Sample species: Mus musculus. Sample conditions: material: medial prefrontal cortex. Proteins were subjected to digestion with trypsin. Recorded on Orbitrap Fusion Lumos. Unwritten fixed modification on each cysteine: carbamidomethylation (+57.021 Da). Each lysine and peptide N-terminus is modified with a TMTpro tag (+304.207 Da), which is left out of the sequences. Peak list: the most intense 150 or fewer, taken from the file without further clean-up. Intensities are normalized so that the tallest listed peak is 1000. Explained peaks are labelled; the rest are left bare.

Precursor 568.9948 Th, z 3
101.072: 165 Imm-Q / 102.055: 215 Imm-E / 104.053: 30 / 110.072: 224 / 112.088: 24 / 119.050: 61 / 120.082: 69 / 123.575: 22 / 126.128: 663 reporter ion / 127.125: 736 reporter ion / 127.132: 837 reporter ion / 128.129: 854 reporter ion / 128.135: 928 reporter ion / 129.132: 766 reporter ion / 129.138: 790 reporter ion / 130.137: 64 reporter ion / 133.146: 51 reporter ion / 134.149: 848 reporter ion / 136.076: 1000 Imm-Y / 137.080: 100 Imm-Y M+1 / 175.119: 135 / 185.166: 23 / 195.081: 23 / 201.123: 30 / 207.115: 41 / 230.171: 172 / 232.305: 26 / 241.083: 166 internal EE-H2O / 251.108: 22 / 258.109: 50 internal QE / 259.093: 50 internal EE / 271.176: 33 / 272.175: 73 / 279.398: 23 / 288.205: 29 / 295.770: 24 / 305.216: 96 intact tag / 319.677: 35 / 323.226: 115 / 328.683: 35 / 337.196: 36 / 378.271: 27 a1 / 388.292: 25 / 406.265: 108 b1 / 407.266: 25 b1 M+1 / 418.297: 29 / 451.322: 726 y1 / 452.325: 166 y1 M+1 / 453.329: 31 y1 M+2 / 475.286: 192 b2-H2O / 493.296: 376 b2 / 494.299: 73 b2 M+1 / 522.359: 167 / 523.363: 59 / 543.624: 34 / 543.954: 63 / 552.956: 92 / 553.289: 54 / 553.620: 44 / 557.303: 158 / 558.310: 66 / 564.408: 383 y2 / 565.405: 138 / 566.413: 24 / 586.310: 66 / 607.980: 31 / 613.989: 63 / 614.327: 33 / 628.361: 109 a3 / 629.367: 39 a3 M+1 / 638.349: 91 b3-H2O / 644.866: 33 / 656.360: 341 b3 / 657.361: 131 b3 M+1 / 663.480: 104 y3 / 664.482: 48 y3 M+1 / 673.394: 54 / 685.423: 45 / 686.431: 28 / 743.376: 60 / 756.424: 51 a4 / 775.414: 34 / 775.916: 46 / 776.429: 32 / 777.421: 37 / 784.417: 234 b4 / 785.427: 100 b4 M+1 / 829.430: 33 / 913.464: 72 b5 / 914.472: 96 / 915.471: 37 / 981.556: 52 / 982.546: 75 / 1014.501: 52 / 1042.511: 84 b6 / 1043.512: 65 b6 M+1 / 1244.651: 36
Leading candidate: TSYQEEVIK - confident, 99%
Theoretical neutral mass: 1703.9591 Da
Precursor error: +2.0 ppm
Species: Mus musculus